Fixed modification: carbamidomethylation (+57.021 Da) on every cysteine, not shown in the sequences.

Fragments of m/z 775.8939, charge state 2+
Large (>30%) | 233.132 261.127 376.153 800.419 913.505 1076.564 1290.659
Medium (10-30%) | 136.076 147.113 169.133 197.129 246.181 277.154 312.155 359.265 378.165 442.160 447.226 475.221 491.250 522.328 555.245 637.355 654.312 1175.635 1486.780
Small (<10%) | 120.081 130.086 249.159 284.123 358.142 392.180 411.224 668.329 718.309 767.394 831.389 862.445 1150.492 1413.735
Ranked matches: {"M[Oxidation]LDVYIYDYLVK": "99%"}
Precursor mass error: -0.4 ppm
Backbone bonds with an ion: 10 of 11
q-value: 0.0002
Order taken from the database: M1-L2
Fragment ions: [(130.086, "y1-17"), (136.076, "immonium Y"), (147.113, "y1"), (197.129, "b2-64"), (233.132, "a2"), (246.181, "y2"), (249.159, "int(YI-28)"), (261.127, "b2"), (277.154, "int(YI)"), (312.155, "b3-64"), (358.142, "b3-18"), (359.265, "y3"), (376.153, "b3"), (378.165, "int(DVY)"), (392.180, "int(IYD)"), (411.224, "b4-64"), (442.160, "int(YDY)"), (447.226, "a4"), (475.221, "b4"), (491.250, "int(LDVY)"), (522.328, "y4"), (555.245, "int(YIYD)"), (637.355, "y5"), (800.419, "y6"), (913.505, "y7"), (1076.564, "y8"), (1175.635, "y9"), (1290.659, "y10")]

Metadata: Organism(s): Arabidopsis thaliana. The peptides result from digestion with trypsin. Mass spectrometer used: Q Exactive HF. Fragments with a clear isotope pattern were recalculated as singly charged ions.